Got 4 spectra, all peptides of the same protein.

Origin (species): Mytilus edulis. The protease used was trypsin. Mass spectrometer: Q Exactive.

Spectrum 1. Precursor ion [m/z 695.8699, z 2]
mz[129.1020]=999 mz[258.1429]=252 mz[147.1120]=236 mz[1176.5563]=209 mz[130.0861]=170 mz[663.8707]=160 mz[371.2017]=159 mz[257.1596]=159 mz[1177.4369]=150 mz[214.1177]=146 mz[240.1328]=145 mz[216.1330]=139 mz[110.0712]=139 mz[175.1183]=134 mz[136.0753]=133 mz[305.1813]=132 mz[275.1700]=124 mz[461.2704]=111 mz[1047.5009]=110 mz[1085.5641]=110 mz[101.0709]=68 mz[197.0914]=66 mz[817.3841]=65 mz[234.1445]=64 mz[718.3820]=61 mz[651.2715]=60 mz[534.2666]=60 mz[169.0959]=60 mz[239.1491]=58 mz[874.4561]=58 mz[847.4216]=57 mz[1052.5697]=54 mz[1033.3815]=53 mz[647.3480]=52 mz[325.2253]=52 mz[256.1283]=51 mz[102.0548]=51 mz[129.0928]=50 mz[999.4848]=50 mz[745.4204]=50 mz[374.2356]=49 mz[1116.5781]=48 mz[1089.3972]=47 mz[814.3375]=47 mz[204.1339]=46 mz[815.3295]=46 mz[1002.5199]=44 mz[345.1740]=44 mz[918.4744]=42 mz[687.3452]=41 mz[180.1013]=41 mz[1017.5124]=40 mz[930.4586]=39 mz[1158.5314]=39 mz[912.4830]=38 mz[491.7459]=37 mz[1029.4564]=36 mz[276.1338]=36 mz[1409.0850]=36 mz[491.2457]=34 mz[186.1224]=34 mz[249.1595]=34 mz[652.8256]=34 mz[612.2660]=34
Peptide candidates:
1. KLM[+15.9949]QENGISVQK, almost certain
Ions assigned: y1-H2O 129.1020, y2-NH3 258.1429, y1 147.1120, y1-NH3 130.0861, precursor-CH4SO 2+ 663.8707, y2-H2O 257.1596, y2 275.1700, y4 461.2704, immonium Q 101.0709, b7 817.3841, y8 874.4561, b10-CH4SO 1052.5697, immonium E 102.0548, b9-H2O 999.4848, y7 745.4204, y3 374.2356, b10 1116.5781, y9 1002.5199, precursor-NH3 2+ 687.3452, b9 1017.5124, b8 930.4586

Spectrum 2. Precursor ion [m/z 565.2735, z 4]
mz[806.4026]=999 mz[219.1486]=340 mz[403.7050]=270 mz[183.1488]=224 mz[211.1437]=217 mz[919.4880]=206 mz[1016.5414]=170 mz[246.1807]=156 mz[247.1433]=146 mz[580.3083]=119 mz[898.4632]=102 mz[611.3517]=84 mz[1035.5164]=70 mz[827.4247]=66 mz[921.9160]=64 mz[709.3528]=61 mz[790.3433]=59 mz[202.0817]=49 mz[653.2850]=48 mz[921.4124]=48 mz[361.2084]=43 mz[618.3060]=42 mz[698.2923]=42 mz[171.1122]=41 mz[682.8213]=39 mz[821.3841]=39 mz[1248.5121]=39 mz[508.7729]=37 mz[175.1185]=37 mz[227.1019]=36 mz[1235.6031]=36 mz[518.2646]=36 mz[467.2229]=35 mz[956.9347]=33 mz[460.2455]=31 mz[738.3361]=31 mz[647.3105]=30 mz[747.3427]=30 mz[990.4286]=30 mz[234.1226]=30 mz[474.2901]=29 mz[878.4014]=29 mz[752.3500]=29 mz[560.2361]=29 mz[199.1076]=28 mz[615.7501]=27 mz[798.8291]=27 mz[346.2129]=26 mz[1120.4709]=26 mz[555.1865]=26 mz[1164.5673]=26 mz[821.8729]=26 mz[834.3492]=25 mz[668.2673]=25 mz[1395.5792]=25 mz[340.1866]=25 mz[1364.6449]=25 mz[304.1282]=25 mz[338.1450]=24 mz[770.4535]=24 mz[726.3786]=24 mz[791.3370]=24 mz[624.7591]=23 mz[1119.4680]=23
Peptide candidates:
1. FVVASNFEEAEHATDHLDVK, almost certain
Ions assigned: a2 219.1486, y2 246.1807, b2 247.1433, y8 898.4632, y5 611.3517, y9 1035.5164, y7 827.4247, y16 2+ M+1 921.9160, y6-NH3 709.3528, y16 2+ 921.4124, y3 361.2084, y11 2+ 618.3060, y12 2+ 682.8213, y11 1235.6031, y9 2+ 518.2646, y17 2+ 956.9347, y13-H2O 2+ 738.3361, y13 2+ 747.3427, y4 474.2901, b3 346.2129, y10 1164.5673, y12 1364.6449, int. AEH 338.1450, y6 726.3786
Likely also present: IPLPELYER, 2+, precursor 565.32. Ions: y1 175.1185, b2 211.1437, y3 467.2229, y4 580.3083, y6 806.4026, y7 919.4880, y8 1016.5414

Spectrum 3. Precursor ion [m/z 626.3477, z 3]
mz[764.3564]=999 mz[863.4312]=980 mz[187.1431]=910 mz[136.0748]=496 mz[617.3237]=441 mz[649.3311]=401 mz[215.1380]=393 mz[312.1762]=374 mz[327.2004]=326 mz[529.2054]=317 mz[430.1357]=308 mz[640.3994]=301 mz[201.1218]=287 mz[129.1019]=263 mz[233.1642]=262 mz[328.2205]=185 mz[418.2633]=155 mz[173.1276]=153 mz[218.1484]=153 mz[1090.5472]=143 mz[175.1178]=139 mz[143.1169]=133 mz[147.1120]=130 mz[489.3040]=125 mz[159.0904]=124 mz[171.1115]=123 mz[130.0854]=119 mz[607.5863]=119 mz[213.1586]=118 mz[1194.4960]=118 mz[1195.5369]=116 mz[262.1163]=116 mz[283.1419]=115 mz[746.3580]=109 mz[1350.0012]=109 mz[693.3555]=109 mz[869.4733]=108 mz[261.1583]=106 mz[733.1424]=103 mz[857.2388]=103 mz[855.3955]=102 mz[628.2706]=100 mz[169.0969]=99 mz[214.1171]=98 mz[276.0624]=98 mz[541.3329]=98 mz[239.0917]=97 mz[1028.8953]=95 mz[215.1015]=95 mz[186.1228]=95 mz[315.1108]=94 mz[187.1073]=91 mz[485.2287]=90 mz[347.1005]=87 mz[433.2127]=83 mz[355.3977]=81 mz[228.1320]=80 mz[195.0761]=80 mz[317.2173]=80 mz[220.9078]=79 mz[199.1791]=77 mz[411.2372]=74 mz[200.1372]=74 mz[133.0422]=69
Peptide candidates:
1. TILVNVFGGIVDC[+57.0215]ATVAK, almost certain
Ions assigned: y7 764.3564, y8 863.4312, a2 187.1431, y6 649.3311, b2 215.1380, int. LVN 327.2004, b6 640.3994, y2-NH3 201.1218, y1-H2O 129.1019, b3 328.2205, y4 418.2633, y2 218.1484, y11 1090.5472, int. GI-CO 143.1169, y1 147.1120, y5 489.3040, int. GI 171.1115, y1-NH3 130.0854, int. LV 213.1586, int. FGG 262.1163, int. VN 214.1171, int. DC[+57.0215] 276.0624, b5 541.3329, int. VD 215.1015, int. VN-CO 186.1228, int. VD-CO 187.1073, int. DC[+57.0215]A 347.1005, int. GGI 228.1320, y3 317.2173, y2-H2O 200.1372, immonium C(cam) 133.0422

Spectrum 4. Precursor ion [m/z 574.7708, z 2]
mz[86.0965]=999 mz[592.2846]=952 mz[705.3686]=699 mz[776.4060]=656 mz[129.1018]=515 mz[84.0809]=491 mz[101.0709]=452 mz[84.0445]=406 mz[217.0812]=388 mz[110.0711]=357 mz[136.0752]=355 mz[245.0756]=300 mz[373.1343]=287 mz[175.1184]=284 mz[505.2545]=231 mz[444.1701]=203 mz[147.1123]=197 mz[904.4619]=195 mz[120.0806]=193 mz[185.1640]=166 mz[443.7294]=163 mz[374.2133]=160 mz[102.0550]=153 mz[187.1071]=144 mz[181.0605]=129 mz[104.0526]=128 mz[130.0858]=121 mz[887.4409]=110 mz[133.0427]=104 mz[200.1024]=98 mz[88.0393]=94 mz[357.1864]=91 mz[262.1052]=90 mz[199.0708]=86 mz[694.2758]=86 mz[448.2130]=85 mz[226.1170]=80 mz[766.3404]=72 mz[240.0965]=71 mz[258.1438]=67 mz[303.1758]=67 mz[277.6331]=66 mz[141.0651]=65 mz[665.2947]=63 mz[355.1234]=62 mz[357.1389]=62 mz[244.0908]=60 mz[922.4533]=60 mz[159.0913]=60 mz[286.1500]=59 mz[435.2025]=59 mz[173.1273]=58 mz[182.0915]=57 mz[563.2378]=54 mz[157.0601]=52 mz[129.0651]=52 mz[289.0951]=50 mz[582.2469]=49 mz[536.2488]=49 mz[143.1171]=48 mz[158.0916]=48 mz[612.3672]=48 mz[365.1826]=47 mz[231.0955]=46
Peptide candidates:
1. DEQALSMAQR, almost certain
Ions assigned: immonium L/I 86.0965, y5 592.2846, y6 705.3686, y7 776.4060, immonium Q 101.0709, immonium E-H2O 84.0445, a2 217.0812, b2 245.0756, b3 373.1343, y1 175.1184, y4 505.2545, b4 444.1701, y8 904.4619, y8-H2O 2+ 443.7294, y3 374.2133, immonium E 102.0550, immonium M 104.0526, y8-NH3 887.4409, int. QA 200.1024, a1 88.0393, y3-NH3 357.1864, y2 303.1758, b3-H2O 355.1234, y2-NH3 286.1500, y1-NH3 158.0916

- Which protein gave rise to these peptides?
  Succinate--CoA ligase [GDP-forming] subunit beta, mitochondrial (MEDL_56265, A0A8S3UPA7).

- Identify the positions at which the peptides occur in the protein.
  KLMQENGISVQK (42-53), FVVASNFEEAEHATDHLDVK (54-73), DEQALSMAQR (196-205), TILVNVFGGIVDCATVAK (352-369).

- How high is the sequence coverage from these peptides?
  Sequence coverage is 14% (60 of 441 residues).